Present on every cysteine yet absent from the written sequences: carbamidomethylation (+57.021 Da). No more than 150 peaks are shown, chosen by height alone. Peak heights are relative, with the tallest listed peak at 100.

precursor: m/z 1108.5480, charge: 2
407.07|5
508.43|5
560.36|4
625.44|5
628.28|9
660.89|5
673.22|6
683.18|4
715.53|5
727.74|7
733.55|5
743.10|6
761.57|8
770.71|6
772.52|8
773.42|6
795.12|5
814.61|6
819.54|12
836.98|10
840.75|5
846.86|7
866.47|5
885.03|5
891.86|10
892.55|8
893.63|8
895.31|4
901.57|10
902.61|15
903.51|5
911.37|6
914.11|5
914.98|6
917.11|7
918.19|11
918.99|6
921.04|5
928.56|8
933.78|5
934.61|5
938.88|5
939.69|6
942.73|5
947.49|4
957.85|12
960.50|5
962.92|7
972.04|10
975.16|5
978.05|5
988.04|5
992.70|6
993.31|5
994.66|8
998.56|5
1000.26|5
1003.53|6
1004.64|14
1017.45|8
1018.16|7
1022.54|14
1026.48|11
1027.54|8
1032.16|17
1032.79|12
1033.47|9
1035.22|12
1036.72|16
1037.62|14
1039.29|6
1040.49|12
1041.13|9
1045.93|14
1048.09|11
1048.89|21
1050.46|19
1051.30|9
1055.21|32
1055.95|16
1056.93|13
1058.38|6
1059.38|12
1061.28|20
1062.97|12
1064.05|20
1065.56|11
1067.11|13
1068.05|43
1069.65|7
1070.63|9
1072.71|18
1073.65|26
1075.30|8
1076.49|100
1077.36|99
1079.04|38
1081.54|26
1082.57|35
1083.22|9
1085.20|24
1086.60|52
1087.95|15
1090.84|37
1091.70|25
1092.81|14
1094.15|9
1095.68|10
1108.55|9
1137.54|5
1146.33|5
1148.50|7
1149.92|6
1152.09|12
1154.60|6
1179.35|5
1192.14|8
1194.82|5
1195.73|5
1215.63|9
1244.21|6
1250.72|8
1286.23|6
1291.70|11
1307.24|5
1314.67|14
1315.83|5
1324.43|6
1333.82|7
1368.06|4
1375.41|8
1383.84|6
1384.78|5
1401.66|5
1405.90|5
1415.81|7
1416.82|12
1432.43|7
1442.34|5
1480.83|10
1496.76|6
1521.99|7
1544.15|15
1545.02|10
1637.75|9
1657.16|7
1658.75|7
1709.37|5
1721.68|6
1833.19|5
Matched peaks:
| m/z | ion |
|---|---|
| 1544.15 | y(13) |
| 902.61 | b(8) |
| 1314.67 | y(11) |
| 1022.54 | y(17)^2 |
| 1545.02 | y(13) isotope |
| 1215.63 | y(10) |
| 1637.75 | b(14) |
| 1415.81 | y(12) |
| 939.69 | y(8) |
| 508.43 | y(4) |
| 1315.83 | y(11) isotope |
| 903.51 | b(8) isotope |
| 560.36 | b(5) |
Proposed sequence: ATEEQ(+0.98)LKTVM(+15.99)ENFVAFVDK
ID confidence: very likely, 95%
Precursor error: +4.3 ppm
Intensity explained: 7%
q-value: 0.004
Taxon: Bos taurus

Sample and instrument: This sample is of Staphylococcus aureus origin. Sample conditions: genotype: srtA deletion; treatment: albumin bait; extract: albumin pull-down. The peptides result from digestion with trypsin. Fragmentation by CID; spectra measured on LTQ Orbitrap Elite. The fragment scans are low resolution (about ±0.5 m/z).